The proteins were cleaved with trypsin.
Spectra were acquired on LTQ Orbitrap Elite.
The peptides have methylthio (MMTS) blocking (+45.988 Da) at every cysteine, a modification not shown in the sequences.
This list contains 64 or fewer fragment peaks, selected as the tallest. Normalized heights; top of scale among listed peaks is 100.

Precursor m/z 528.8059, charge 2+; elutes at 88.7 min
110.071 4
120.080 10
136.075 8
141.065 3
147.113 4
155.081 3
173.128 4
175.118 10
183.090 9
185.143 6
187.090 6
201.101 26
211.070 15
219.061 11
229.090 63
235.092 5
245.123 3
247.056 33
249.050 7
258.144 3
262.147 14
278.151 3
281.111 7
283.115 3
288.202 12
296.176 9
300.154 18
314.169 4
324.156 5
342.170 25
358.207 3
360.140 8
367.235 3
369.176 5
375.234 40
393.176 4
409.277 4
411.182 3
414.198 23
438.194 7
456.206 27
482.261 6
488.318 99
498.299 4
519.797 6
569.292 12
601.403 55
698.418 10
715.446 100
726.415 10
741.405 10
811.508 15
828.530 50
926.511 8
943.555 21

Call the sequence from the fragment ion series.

The 2+ precursor at m/z 528.8059 corresponds to a neutral mass of 1055.597 Da.

For the y series, read from the C-terminus and start from water plus a proton (19.018):
y1 175.118: +156.100 = R
y2 262.147: +87.029 = S
y3 375.234: +113.087 = L/I
y4 488.318: +113.084 = L/I
y5 601.403: +113.085 = L/I
y6 715.446: +114.043 = N
y7 828.530: +113.084 = L/I
y8 943.555: +115.025 = D
The last y ion falls 113.05 short of MH+, which corresponds to A with the terminal +42.01

Start at 1.007 (a proton) and follow the b series from the N-terminus:
b? 342.170: +341.163 = an unread stretch
b? 456.206: +114.036 = N
b? 569.292: +113.086 = L/I

Assigned peptide (+42.01)-ADLNIIISR, theoretical mass 1055.598 Da. The steps do not tell L from I, so the letters chosen there are not shown by the ladders.

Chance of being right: 90%
Matched peaks:
m/z 175.118: y1
m/z 211.070: b2-H2O
m/z 245.123: y2-NH3
m/z 262.147: y2
m/z 314.169: a3
m/z 324.156: b3-H2O
m/z 342.170: b3
m/z 358.207: y3-NH3
m/z 375.234: y3
m/z 438.194: b4-H2O
m/z 456.206: b4
m/z 488.318: y4
m/z 519.797: parent-H2O²⁺
m/z 569.292: b5
m/z 601.403: y5
m/z 698.418: y6-NH3
m/z 715.446: y6
m/z 811.508: y7-NH3
m/z 828.530: y7
m/z 943.555: y8